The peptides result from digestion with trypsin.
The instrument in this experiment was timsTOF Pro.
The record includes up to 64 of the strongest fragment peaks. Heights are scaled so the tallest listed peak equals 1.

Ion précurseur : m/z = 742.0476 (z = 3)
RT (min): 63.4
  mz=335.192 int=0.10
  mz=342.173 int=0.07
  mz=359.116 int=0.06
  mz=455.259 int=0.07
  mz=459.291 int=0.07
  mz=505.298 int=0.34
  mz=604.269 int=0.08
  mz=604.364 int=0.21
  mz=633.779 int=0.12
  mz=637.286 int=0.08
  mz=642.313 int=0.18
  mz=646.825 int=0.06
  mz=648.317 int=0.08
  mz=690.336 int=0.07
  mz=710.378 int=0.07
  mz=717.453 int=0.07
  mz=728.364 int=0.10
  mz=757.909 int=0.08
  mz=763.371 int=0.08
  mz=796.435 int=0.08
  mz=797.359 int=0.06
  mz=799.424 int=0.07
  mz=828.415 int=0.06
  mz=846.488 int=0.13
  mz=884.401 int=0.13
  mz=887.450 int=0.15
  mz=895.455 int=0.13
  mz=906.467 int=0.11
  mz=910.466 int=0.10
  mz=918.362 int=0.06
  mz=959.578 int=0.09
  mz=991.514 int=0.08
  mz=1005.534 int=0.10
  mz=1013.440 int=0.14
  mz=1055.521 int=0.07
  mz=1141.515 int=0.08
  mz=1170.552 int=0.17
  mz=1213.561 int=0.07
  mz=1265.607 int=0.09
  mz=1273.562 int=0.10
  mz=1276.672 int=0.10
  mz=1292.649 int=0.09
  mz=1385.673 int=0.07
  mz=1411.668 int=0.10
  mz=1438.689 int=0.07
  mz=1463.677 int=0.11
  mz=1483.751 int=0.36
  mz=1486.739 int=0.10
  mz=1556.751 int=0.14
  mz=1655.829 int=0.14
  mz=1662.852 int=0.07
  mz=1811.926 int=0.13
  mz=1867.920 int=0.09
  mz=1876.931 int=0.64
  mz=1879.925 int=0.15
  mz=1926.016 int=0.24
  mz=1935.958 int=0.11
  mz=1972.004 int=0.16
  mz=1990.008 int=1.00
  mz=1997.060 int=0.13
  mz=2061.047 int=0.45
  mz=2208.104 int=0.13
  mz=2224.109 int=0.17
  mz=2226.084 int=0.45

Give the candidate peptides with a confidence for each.
YALSQM(+15.99)THTTDLEIVGLSTK
Confidence: 99%

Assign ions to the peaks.
335.192 y3, 505.298 y5, 604.364 y6, 717.453 y7, 757.909 y14^2+, 846.488 y8, 895.455 y16^2+, 959.578 y9, 1556.751 b14-CH4SO, 1655.829 b15-CH4SO, 1876.931 y17, 1926.016 y18-CH4SO, 1972.004 y18-H2O, 1990.008 y18, 1997.060 y19-CH4SO, 2061.047 y19, 2224.109 p

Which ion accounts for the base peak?
The annotation at m/z 1990.008 is y18, which stands for the last 18 residues (LSQMTHTTDLEIVGLSTK), charge 1+.

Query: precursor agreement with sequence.
Calc. m/z 742.0437, error +5.2 ppm.